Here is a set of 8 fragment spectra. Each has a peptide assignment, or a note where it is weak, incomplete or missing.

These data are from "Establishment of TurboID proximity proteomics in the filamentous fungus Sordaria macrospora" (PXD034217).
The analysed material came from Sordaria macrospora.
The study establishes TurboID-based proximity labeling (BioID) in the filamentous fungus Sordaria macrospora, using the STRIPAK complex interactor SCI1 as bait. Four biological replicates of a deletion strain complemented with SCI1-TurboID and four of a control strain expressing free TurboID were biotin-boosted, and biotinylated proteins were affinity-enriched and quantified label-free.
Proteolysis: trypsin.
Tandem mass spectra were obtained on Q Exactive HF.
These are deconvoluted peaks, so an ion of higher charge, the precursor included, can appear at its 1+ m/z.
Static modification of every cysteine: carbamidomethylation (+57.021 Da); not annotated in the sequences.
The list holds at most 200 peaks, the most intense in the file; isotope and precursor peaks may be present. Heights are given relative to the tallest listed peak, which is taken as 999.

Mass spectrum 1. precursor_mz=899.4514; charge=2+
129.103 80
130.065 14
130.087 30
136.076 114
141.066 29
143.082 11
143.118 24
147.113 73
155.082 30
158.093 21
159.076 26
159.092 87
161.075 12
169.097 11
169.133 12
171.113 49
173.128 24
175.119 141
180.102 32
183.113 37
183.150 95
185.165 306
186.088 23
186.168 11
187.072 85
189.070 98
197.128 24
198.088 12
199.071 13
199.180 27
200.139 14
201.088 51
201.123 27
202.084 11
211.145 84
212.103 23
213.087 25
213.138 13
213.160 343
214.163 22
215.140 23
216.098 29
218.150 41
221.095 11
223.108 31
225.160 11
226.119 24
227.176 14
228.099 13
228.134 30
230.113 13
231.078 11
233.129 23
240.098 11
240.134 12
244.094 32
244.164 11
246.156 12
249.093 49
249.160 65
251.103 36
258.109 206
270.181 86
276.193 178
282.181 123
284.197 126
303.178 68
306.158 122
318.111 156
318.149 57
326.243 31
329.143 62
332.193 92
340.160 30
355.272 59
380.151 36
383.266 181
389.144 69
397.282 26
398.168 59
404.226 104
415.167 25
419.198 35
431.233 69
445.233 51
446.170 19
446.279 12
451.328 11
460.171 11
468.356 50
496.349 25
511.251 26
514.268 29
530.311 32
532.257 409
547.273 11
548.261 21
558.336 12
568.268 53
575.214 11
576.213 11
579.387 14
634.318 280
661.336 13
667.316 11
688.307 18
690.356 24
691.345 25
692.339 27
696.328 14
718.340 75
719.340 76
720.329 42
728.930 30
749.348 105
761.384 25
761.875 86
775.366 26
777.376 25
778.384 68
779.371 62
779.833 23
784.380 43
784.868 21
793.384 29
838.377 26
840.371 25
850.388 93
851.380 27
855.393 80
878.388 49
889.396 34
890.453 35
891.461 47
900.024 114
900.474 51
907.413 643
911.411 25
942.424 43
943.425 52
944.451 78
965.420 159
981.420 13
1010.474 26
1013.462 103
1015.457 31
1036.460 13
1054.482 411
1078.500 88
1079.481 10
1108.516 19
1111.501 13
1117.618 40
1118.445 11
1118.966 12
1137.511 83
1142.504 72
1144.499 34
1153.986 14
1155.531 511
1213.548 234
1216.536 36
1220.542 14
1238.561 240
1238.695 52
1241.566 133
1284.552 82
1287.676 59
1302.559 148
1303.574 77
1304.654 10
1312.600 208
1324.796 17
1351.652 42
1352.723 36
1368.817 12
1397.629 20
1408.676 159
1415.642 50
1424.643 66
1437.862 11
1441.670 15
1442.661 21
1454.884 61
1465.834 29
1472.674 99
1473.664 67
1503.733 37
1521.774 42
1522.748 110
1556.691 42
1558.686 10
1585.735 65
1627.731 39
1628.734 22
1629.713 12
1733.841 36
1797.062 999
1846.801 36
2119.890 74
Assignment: VILGLM[+15.9949]TFGTDTETGAR
Est. probability: 0.99
Competing matches: none in contention
Molecular formula: C77H128N20O27S | Cleavages seen: 14 of 16
Peak identities: y1-NH3 158.09, y1 175.12, a2 185.17, a2 isotope 186.17, TGA-H2O internal 212.10, b2 213.16, b2 isotope 214.16, TGA internal 230.11, y2 246.16, ILG internal 284.20, y3 303.18, GLM[+15.9949] internal 318.15, b3 326.24, a4 355.27, b4 383.27, ILGL internal 397.28, y4 404.23, GLM[+15.9949]T internal 419.20, LGLM[+15.9949] internal 431.23, a5 468.36, b5 496.35, b6-CH4SO 579.39, y6 634.32, y7 749.35, y15-CH4SO++ 761.38, y15-H2O++ 784.38, y15-NH3++ 784.87, y15++ 793.38, y8 850.39, y9-H2O 889.40, precursor-H2O++ 890.45, y9 907.41, y10 1054.48, y11-H2O 1137.51, y11 1155.53, y12-CH4SO 1238.56, y12-H2O 1284.55, y12 1302.56, y13-CH4SO 1351.65, y13-H2O 1397.63, y14-CH4SO 1408.68, y13 1415.64, y14 1472.67

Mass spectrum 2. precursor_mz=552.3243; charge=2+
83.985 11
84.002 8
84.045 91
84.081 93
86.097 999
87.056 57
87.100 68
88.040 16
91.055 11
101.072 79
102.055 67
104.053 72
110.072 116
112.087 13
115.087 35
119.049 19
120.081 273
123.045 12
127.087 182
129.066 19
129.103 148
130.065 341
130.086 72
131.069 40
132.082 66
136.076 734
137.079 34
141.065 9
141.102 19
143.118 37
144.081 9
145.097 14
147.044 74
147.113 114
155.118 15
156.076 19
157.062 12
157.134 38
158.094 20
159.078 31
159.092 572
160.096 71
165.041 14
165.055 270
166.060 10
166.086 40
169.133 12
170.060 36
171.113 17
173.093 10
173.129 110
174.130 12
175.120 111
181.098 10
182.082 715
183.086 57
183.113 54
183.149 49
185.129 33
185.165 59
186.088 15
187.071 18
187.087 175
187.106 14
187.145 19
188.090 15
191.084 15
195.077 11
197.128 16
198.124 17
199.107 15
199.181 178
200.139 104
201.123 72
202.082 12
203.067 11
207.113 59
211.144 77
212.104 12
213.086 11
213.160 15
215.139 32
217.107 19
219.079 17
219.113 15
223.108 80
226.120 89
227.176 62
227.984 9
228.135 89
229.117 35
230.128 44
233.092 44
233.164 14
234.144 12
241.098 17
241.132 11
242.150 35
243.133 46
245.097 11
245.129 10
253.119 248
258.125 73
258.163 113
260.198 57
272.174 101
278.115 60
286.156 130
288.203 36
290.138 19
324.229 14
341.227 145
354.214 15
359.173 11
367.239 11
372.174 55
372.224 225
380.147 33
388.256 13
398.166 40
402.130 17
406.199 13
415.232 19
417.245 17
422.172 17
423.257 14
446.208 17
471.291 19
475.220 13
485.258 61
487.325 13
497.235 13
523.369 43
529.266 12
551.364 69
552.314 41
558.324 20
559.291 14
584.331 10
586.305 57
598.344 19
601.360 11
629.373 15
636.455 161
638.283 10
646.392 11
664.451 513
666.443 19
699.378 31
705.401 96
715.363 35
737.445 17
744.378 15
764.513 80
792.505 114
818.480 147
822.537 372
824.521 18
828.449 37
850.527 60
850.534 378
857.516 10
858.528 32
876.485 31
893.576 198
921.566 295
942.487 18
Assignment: VWLSMVQIK
Est. probability: 0.80
Competing matches: anything else (prob. 0.20)
Peak identities: Q-NH3 immonium 84.05, K-NH3 immonium 84.08, L/I immonium 86.10, L/I immonium isotope 87.10, Q immonium 101.07, M immonium 104.05, y1-H2O 129.10, y1-NH3 130.09, y1 147.11, W immonium 159.09, W immonium isotope 160.10, a2 258.16, y2 260.20, b2 286.16, MVQ internal 359.17, y3 388.26, SMVQ internal 446.21, y4 487.33, y6 705.40, y7 818.48

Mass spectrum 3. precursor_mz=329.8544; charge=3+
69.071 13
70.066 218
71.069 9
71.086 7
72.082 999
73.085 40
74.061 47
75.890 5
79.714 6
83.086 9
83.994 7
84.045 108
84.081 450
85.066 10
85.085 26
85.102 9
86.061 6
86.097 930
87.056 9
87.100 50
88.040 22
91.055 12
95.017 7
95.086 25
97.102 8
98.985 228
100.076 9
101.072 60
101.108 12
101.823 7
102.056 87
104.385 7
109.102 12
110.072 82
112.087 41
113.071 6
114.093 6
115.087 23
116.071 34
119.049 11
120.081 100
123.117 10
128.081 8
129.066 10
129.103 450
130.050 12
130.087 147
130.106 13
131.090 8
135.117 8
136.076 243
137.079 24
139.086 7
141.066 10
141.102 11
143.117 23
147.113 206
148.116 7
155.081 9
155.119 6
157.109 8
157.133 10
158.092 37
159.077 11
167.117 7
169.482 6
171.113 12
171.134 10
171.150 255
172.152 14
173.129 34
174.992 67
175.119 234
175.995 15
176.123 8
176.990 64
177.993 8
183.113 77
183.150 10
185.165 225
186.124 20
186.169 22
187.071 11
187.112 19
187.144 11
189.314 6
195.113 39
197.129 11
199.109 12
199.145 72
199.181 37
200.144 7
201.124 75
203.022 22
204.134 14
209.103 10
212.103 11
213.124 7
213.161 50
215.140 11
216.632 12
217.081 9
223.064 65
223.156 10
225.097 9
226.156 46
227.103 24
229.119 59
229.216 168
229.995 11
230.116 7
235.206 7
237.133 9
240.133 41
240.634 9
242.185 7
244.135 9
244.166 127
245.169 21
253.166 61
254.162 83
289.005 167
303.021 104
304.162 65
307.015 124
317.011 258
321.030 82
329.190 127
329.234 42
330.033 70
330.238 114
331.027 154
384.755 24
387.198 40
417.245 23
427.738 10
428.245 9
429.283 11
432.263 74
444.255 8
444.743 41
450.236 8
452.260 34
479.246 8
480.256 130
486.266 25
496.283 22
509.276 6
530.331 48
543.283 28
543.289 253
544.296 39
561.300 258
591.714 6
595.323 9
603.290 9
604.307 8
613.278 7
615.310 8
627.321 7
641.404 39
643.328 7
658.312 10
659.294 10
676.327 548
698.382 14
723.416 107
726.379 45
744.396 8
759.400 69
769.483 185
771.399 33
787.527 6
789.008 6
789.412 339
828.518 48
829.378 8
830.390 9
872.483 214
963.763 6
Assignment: VVLDEKER
Est. probability: 0.99
Competing matches: none in contention
Molecular formula: C42H74N12O15 | Cleavages seen: 7 of 7
Peak identities: V immonium 72.08, V immonium isotope 73.09, E-H2O immonium 84.05, K-NH3 immonium 84.08, K-NH3 immonium isotope 85.09, L/I immonium 86.10, L/I immonium isotope 87.10, D immonium 88.04, K immonium 101.11, E immonium 102.06, R-NH3 immonium 112.09, y1-H2O 157.11, y1-NH3 158.09, a2 171.15, a2 isotope 172.15, y1 175.12, y1 isotope 176.12, VL-CO internal 185.17, VL-CO internal isotope 186.17, b2 199.15, LD-CO internal 201.12, VL internal 213.16, y3++ 216.63, LD internal 229.12, y2 304.16, y7++ 444.74, y4-H2O 543.29, y4-H2O isotope 544.30, y4 561.30, y5-H2O 658.31, y5-NH3 659.29, y5 676.33, y6-H2O 771.40, y6 789.41

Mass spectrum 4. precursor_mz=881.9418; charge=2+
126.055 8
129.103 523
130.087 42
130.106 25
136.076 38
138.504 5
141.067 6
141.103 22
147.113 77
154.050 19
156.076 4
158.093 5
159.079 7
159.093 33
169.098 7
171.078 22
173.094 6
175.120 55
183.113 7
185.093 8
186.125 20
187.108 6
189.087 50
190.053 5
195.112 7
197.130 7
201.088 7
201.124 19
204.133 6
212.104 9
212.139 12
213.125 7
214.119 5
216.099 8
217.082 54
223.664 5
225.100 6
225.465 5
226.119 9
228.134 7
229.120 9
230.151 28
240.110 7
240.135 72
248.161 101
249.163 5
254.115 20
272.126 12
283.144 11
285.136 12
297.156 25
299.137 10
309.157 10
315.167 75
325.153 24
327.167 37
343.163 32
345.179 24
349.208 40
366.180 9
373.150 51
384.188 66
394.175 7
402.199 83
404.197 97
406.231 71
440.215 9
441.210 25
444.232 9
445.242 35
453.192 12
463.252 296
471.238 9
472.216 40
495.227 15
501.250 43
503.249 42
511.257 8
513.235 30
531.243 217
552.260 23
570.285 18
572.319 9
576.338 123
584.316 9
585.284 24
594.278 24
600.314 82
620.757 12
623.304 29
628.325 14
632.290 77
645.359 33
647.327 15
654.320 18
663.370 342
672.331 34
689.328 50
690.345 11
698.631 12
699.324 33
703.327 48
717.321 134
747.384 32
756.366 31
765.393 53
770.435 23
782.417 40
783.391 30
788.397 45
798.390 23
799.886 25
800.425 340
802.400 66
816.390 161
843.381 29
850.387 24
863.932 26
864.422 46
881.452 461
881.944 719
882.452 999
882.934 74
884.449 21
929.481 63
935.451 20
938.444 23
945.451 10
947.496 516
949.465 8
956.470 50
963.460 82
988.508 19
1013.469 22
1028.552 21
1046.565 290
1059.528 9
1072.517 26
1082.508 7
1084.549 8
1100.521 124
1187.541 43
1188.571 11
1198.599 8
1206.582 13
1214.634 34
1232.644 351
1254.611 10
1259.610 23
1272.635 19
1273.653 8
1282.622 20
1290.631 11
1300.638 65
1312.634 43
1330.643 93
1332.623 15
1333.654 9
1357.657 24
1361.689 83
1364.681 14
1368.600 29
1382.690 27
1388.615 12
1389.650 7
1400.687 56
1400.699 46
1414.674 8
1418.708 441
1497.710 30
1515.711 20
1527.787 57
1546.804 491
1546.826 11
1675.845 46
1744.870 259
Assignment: SEKGEWVFHSIGGTTK
Est. probability: 0.99
Competing matches: none in contention
Molecular formula: C79H119N21O25 | Cleavages seen: 15 of 15
Peak identities: y1-H2O 129.10, y1-NH3 130.09, y1-H2O isotope 130.11, y1 147.11, W immonium 159.09, SI-H2O internal 183.11, KG internal 186.13, a2 189.09, SI internal 201.12, GGT internal 216.10, b2 217.08, HS internal 225.10, IGG internal 228.13, y2-H2O 230.15, y2 248.16, y2 isotope 249.16, FH internal 285.14, EKG-H2O internal 297.16, EKG internal 315.17, b3-H2O 327.17, b3 345.18, y3 349.21, GEW internal 373.15, b4-H2O 384.19, b4 402.20, y4 406.23, y5-H2O 445.24, y5 463.25, VFHS internal 471.24, KGEW internal 501.25, a5 503.25, b5-H2O 513.24, b5 531.24, WVFH internal 570.29, y6 576.34, b10++ 594.28, y7-H2O 645.36, y7 663.37, a6 689.33, b13-NH3++ 699.32, b6 717.32, y14-NH3++ 765.39, y8-H2O 782.42, a7 788.40, b15-H2O++ 799.89, y8 800.43, b7 816.39, precursor++ 881.94, precursor++ isotope 882.45, y9-H2O 929.48, b8-H2O 945.45, y9 947.50, b8 963.46, y10-H2O 1028.55, y10 1046.57, a9 1072.52, b9-H2O 1082.51, b9 1100.52, b10 1187.54, y11-H2O 1214.63, y11 1232.64, a11 1272.64, b11-H2O 1282.62, b11 1300.64, b12 1357.66, y12 1361.69, y13-H2O 1400.70, b13 1414.67, y13 1418.71, b14-H2O 1497.71, y14 1546.80, y15 1675.85

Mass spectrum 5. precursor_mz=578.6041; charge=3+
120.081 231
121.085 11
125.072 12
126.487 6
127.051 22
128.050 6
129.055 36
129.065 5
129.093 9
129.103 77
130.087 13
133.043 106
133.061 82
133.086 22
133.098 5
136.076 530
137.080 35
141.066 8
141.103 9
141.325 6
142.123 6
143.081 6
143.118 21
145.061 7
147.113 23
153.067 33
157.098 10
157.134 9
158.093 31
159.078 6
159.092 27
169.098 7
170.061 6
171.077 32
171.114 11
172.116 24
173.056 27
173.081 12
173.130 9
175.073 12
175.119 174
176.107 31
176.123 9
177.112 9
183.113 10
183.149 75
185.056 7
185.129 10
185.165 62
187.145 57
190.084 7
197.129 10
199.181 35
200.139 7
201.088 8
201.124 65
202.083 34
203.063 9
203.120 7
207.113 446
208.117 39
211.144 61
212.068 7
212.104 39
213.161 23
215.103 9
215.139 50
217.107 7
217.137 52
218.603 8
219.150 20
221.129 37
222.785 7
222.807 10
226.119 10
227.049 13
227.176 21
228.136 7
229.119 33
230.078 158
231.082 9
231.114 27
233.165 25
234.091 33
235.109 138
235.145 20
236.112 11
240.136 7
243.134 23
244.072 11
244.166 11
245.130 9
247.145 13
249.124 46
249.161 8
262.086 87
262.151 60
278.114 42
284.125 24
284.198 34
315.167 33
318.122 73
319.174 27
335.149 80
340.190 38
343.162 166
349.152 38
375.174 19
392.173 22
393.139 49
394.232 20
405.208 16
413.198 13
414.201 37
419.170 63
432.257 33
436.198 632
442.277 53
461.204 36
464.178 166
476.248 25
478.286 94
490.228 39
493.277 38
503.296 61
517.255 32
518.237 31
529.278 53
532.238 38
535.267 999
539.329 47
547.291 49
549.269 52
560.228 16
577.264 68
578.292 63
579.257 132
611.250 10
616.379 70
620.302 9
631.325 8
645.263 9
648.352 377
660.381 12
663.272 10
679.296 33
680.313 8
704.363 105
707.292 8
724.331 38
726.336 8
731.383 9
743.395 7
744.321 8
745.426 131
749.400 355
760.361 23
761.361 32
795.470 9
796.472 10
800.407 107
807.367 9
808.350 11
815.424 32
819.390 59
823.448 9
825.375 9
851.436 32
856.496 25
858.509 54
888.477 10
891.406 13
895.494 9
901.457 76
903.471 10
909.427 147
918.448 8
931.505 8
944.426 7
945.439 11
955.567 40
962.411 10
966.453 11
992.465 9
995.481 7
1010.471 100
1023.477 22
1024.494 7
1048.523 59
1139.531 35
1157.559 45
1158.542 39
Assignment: AYNDIFTCTLVTCR
Est. probability: 0.99
Competing matches: none in contention
Molecular formula: C74H116N20O24S2 | Cleavages seen: 11 of 13
Peak identities: F immonium 120.08, F immonium isotope 121.09, C(cam) immonium 133.04, Y immonium 136.08, Y immonium isotope 137.08, y1-NH3 158.09, VT-CO internal 173.13, y1 175.12, y1 isotope 176.12, VT-H2O internal 183.11, LV-CO internal 185.17, TL-CO internal 187.15, TL-H2O internal 197.13, VT internal 201.12, ND-CO internal 202.08, a2 207.11, a2 isotope 208.12, LV internal 213.16, TL internal 215.14, y3++ 218.60, FT-CO internal 221.13, DI internal 229.12, ND internal 230.08, ND internal isotope 231.08, FT-H2O internal 231.11, TC-CO internal 234.09, b2 235.11, b2 isotope 236.11, FT internal 249.12, TC internal 262.09, YN internal 278.11, y2-NH3 318.12, y2 335.15, NDI internal 343.16, b3 349.15, YND internal 393.14, y3-NH3 419.17, y3 436.20, b4 464.18, NDIF internal 490.23, y4-H2O 517.26, y4-NH3 518.24, y4 535.27, y5-NH3 631.33, y5 648.35, b6 724.33, y6-H2O 731.38, y6 749.40, b7-H2O 807.37, b7-NH3 808.35, b7 825.38, y7 909.43, y8-H2O 992.47, y8 1010.47, y9-H2O 1139.53

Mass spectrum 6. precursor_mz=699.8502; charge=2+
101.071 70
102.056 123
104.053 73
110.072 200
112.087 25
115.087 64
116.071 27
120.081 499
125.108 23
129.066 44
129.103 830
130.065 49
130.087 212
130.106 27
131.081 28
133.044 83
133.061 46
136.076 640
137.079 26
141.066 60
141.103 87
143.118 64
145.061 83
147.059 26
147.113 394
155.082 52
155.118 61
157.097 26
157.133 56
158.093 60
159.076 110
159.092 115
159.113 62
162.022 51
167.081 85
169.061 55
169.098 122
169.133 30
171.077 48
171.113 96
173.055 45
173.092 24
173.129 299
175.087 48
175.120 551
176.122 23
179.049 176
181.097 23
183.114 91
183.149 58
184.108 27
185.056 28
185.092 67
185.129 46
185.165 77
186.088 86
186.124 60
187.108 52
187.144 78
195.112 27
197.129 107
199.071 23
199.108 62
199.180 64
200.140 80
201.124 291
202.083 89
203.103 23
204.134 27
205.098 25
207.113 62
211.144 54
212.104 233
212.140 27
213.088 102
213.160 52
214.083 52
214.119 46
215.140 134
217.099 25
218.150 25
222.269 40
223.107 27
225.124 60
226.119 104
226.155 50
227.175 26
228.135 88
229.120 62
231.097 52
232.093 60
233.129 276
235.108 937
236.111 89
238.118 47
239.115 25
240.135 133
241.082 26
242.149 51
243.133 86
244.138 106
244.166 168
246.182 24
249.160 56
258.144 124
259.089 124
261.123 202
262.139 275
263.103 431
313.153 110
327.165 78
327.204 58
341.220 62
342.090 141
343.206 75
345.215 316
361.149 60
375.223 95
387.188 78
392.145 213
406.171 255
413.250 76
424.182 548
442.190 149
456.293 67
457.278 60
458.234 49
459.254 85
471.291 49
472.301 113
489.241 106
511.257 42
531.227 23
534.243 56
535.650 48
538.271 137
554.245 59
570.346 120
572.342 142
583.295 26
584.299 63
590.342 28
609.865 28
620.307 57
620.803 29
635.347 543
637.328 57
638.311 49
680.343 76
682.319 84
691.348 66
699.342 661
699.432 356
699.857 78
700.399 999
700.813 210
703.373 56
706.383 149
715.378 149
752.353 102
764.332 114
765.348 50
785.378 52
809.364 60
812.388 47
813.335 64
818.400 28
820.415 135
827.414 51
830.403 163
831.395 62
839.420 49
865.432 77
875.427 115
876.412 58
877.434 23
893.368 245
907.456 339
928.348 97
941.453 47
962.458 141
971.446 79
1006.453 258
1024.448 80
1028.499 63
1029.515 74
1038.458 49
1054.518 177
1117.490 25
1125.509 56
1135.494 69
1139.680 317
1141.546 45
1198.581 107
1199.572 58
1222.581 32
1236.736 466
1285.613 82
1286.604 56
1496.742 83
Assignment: LSGSFSNAPYIDK
Est. probability: 0.99
Competing matches: none in contention
Molecular formula: C63H95N15O21 | Cleavages seen: 11 of 12
Peak identities: F immonium 120.08, y1-H2O 129.10, y1-NH3 130.09, y1-H2O isotope 130.11, Y immonium 136.08, Y immonium isotope 137.08, y1 147.11, a2 173.13, b2-H2O 183.11, b2 201.12, SGS-H2O internal 214.08, SGS internal 232.09, b3-H2O 240.14, b3 258.14, y2 262.14, b4-H2O 327.17, y3 375.22, y5 635.35, precursor-NH3++ 691.35, y6 706.38, y7 820.42, y8 907.46, b10-H2O 1006.45, y9 1054.52, y10 1141.55, y11 1198.58, y12 1285.61

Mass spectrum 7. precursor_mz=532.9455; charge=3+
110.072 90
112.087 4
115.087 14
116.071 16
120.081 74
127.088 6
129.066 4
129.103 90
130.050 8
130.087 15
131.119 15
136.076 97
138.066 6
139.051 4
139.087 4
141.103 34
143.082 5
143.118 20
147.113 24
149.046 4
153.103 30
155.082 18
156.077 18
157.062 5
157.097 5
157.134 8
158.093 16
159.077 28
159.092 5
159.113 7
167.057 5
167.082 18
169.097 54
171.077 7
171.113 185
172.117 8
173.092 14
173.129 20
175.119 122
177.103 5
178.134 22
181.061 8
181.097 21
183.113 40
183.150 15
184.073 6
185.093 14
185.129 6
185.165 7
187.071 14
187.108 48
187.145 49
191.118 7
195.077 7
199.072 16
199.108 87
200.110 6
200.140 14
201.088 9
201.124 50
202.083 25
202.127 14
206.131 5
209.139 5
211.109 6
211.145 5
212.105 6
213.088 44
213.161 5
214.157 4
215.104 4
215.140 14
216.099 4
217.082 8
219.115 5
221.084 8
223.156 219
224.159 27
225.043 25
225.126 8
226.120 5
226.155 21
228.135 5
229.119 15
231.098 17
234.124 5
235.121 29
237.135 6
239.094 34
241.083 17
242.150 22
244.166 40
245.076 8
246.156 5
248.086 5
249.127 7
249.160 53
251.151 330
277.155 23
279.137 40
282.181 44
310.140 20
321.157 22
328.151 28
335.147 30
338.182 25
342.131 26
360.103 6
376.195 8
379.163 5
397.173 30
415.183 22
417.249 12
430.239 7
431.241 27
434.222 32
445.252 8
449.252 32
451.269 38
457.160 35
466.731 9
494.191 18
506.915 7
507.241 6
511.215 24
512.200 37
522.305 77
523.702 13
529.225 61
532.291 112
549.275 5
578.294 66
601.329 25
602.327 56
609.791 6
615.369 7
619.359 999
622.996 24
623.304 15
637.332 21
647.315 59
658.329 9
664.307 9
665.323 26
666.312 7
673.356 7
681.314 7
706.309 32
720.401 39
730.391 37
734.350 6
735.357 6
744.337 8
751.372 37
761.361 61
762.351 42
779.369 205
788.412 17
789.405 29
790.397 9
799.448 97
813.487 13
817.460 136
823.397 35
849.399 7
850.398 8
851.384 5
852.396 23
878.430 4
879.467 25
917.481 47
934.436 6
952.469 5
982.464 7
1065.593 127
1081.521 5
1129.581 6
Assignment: APLPHVYLSNESNR
Est. probability: 0.55
Competing matches: anything else (prob. 0.45)
Peak identities: H immonium 110.07, R-NH3 immonium 112.09, Y immonium 136.08, a2 141.10, y1-NH3 158.09, b2 169.10, y1 175.12, b3 282.18, y5++ 310.14, y3 376.20, y10++ 609.79, b6 615.37, y11++ 658.33, y6 706.31, y8 982.46, y9 1081.52

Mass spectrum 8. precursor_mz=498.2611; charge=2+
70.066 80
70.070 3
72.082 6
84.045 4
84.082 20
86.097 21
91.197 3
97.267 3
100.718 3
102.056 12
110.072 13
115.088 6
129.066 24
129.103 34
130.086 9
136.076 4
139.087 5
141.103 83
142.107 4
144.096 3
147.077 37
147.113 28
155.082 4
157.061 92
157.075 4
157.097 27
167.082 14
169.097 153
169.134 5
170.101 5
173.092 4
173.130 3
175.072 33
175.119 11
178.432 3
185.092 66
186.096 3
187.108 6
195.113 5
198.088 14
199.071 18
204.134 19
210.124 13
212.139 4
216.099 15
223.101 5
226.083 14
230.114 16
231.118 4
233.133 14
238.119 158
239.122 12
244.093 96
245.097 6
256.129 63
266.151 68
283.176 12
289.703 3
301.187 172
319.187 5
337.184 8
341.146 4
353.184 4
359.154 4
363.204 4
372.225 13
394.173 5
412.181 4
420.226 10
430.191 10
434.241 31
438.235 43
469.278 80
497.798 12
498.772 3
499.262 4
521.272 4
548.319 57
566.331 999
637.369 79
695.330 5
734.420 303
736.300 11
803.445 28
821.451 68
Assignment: SSSPAPPAPGK
Est. probability: 0.99
Competing matches: none in contention
Molecular formula: C43H70N12O15 | Cleavages seen: 9 of 10
Peak identities: P immonium 70.07, K-NH3 immonium 84.08, y1-H2O 129.10, y1-NH3 130.09, PA-CO internal 141.10, PA-CO internal isotope 142.11, a2 147.08, y1 147.11, PG internal 155.08, b2-H2O 157.06, SP-CO internal 157.10, SP-H2O internal 167.08, PA internal 169.10, PA internal isotope 170.10, b2 175.07, SP internal 185.09, SP internal isotope 186.10, y2-NH3 187.11, PP internal 195.11, y2 204.13, SPA-H2O internal 238.12, SPA-H2O internal isotope 239.12, b3-H2O 244.09, b3-H2O isotope 245.10, SPA internal 256.13, PAP internal 266.15, y3-H2O 283.18, y3 301.19, y7++ 319.19, b4-H2O 341.15, SPAP internal 353.18, b4 359.15, PAPP internal 363.20, y4 372.23, b5-H2O 412.18, PPAPG internal 420.23, b5 430.19, PAPPA internal 434.24, y5 469.28, y6 566.33, y7 637.37, y8 734.42, y9-H2O 803.45, y9 821.45